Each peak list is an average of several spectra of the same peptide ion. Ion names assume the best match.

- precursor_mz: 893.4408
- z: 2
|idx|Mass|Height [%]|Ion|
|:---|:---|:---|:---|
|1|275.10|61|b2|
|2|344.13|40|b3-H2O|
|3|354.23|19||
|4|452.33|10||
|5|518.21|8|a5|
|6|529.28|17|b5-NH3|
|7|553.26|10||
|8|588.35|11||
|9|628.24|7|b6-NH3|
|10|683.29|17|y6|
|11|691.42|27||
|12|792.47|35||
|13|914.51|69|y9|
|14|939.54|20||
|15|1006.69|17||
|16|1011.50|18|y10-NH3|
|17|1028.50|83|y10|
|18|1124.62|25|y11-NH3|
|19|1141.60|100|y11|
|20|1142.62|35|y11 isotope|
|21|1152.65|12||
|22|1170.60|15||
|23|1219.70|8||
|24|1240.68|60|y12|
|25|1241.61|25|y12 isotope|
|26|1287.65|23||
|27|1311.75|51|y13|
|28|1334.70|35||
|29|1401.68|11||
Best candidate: NC[Carbamidomethyl]SLAVLNSGSL[Label:13C(6)]TDNSK (probable, 90%)
PTMs: carbamidomethylation on C2 and a heavy SILAC label on L12
Elemental formula: C65[13C]6H122N22O29S
Explained intensity: 71%
Organism: Escherichia coli

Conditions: The sample was obtained from Escherichia coli. The peptide ions were fragmented by HCD. Fragment m/z values are accurate only to about 0.5.